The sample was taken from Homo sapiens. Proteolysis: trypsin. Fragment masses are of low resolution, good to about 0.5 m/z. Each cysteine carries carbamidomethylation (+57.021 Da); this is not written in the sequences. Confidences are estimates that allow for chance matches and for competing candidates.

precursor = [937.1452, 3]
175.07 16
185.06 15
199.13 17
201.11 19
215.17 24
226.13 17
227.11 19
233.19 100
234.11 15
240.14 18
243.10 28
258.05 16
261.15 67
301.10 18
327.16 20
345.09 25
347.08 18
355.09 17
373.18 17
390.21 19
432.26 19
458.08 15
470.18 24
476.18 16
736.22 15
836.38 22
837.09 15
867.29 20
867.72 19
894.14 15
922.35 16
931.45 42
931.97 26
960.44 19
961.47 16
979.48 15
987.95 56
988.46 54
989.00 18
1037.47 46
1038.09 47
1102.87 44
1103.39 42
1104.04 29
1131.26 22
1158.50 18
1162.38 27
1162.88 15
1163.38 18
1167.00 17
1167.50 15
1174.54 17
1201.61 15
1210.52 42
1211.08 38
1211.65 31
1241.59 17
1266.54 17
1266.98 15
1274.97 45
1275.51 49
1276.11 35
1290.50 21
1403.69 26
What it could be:
1) FLESQMVIEESILQSDKALTDREK: confident, 99%
Modified residues: none
Formula: C121H201N31O43S
Calculated mass: 2808.4215 Da
Error: -2.8 ppm
Share of listed intensity explained: 39%
Bond coverage: 13 of 23
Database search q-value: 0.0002
Taxon: Homo sapiens
Precursor neutral mass: 2808.414 Da
Residues whose order the peaks leave open: F1-L2, E10-I12, S15-D16, K17-D21, R22-K24
What each peak is: [(233.19, "a2"), (243.10, "b2-H2O"), (258.05, "y2-H2O"), (261.15, "b2"), (390.21, "b3"), (432.26, "y3"), (736.22, "b6"), (867.29, "y15 2+"), (931.97, "y16 2+"), (960.44, "y8"), (987.95, "y17 2+"), (1037.47, "y18 2+"), (1102.87, "y19 2+"), (1162.38, "y10"), (1167.00, "y20 2+"), (1210.52, "y21 2+"), (1274.97, "y22 2+"), (1290.50, "y11"), (1403.69, "y12")]